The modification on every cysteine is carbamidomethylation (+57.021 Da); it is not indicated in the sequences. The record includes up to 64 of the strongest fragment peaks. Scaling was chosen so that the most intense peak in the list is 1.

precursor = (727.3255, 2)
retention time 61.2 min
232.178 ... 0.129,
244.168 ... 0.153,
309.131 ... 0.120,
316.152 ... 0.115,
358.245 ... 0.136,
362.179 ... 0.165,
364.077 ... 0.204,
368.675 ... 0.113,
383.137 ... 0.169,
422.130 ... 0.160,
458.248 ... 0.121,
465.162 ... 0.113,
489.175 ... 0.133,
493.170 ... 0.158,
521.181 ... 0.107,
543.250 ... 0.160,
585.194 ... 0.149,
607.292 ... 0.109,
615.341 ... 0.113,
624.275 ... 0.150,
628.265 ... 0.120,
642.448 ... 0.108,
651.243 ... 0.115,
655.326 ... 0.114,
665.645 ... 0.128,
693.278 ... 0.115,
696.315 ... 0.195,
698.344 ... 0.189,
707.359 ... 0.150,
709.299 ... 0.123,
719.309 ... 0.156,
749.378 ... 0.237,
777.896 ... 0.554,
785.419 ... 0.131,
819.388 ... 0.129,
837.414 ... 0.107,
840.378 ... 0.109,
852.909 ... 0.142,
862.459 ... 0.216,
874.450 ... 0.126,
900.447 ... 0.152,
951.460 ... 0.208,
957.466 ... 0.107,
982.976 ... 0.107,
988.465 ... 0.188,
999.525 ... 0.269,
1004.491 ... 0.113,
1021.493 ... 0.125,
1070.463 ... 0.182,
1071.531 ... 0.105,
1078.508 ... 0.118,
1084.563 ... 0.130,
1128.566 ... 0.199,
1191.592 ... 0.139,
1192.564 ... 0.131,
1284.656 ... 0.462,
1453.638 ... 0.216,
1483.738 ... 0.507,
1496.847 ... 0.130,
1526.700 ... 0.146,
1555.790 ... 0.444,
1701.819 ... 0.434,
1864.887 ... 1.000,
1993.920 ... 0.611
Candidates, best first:
* M(+15.99)NNGWDEFSIPK: 0.90
PTMs: oxidation on M1 | Calculated monoisotopic mass: 1452.6344 Da | Mass error: +1.4 ppm | Backbone bonds with an ion: 4 of 11 | Source protein: Class B acid phosphatase (aphA, P0AE22) | Residues: 105-116 | Neutral mass: 1452.636 Da | Stretches of unproven order: M1-N2, W5-I10, P11-K12
Assignments:
232.178 ... 0.129 [?],
244.168 ... 0.153 [y2],
309.131 ... 0.120 [?],
316.152 ... 0.115 [?],
358.245 ... 0.136 [?],
362.179 ... 0.165 [?],
364.077 ... 0.204 [?],
368.675 ... 0.113 [?],
383.137 ... 0.169 [?],
422.130 ... 0.160 [?],
458.248 ... 0.121 [?],
465.162 ... 0.113 [?],
489.175 ... 0.133 [?],
493.170 ... 0.158 [?],
521.181 ... 0.107 [?],
543.250 ... 0.160 [?],
585.194 ... 0.149 [?],
607.292 ... 0.109 [?],
615.341 ... 0.113 [?],
624.275 ... 0.150 [?],
628.265 ... 0.120 [?],
642.448 ... 0.108 [?],
651.243 ... 0.115 [?],
655.326 ... 0.114 [?],
665.645 ... 0.128 [?],
693.278 ... 0.115 [?],
696.315 ... 0.195 [?],
698.344 ... 0.189 [?],
707.359 ... 0.150 [?],
709.299 ... 0.123 [?],
719.309 ... 0.156 [?],
749.378 ... 0.237 [?],
777.896 ... 0.554 [?],
785.419 ... 0.131 [?],
819.388 ... 0.129 [?],
837.414 ... 0.107 [?],
840.378 ... 0.109 [?],
852.909 ... 0.142 [?],
862.459 ... 0.216 [?],
874.450 ... 0.126 [?],
900.447 ... 0.152 [?],
951.460 ... 0.208 [?],
957.466 ... 0.107 [?],
982.976 ... 0.107 [?],
988.465 ... 0.188 [?],
999.525 ... 0.269 [?],
1004.491 ... 0.113 [y8-NH3],
1021.493 ... 0.125 [y8],
1070.463 ... 0.182 [?],
1071.531 ... 0.105 [?],
1078.508 ... 0.118 [y9],
1084.563 ... 0.130 [?],
1128.566 ... 0.199 [?],
1191.592 ... 0.139 [?],
1192.564 ... 0.131 [y10],
1284.656 ... 0.462 [?],
1453.638 ... 0.216 [parent],
1483.738 ... 0.507 [?],
1496.847 ... 0.130 [?],
1526.700 ... 0.146 [?],
1555.790 ... 0.444 [?],
1701.819 ... 0.434 [?],
1864.887 ... 1.000 [?],
1993.920 ... 0.611 [?]

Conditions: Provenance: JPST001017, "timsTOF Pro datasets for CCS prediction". The specimen is from Escherichia coli. Experimental condition: run type: fraction series; extract: tryptic digest, SCX StageTip fractionation; fraction: SCX fraction 1. Cleavage enzyme: trypsin. Spectra were acquired on timsTOF Pro.